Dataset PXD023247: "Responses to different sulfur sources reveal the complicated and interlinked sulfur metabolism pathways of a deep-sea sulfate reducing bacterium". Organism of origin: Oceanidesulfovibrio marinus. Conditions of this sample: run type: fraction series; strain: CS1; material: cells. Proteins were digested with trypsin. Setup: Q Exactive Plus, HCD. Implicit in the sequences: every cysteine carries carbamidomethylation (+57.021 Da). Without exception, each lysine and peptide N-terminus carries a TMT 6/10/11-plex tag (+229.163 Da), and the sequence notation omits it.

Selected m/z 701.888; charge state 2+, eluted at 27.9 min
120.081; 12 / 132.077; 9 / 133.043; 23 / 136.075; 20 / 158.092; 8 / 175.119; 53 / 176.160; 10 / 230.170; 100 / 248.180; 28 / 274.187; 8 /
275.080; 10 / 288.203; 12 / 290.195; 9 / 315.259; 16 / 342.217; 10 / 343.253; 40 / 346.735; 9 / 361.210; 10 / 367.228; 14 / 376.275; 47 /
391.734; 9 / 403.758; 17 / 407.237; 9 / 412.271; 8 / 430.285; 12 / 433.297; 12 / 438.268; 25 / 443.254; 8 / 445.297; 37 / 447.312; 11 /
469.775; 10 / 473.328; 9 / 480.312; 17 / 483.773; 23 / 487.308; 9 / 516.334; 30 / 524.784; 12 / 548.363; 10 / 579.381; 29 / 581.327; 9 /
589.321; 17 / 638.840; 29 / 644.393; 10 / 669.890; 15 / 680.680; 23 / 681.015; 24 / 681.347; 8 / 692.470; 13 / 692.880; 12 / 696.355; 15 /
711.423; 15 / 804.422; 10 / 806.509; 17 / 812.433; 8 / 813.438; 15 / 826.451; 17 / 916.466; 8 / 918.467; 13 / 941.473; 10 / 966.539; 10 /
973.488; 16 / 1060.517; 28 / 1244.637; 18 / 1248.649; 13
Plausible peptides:
1) LSGPSAAACALR [90%]
Chemical formula: C56[13C]4H104N17[15N]O18S; Calculated monoisotopic mass: 1401.7601 Da; Share of listed intensity explained: 32%; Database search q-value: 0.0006; Measured neutral mass: 1401.761 Da
Labelled peaks: 133.043 = immonium C(cam); 158.092 = y_1-NH3; 175.119 = y_1; 230.170 = tag ion; 288.203 = y_2; 315.259 = a_1; 342.217 = y_3-NH3; 343.253 = b_1; 412.271 = b_2-H2O; 430.285 = b_2; 487.308 = b_3; 692.880 = parent-H2O^2; 916.466 = y_9; 973.488 = y_10; 1060.517 = y_11